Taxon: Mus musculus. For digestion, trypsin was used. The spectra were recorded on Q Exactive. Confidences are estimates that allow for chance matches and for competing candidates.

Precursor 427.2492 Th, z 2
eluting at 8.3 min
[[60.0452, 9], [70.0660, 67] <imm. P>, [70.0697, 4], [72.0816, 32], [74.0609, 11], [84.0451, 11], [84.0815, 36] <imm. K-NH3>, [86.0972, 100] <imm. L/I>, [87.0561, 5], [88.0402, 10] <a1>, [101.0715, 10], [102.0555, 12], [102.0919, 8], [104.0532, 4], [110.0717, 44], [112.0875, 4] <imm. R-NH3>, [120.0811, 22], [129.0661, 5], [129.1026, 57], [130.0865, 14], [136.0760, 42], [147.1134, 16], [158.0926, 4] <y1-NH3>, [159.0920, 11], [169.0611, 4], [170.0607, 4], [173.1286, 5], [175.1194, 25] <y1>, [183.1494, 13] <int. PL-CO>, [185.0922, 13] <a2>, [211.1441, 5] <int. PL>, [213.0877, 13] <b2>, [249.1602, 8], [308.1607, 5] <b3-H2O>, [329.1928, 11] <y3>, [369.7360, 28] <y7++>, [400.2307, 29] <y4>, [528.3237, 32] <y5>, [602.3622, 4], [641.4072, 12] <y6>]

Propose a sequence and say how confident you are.
- DPLKAPGR (99%)

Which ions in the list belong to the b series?
b2.

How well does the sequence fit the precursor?
Theoretical m/z 427.2482; mass error +2.5 ppm.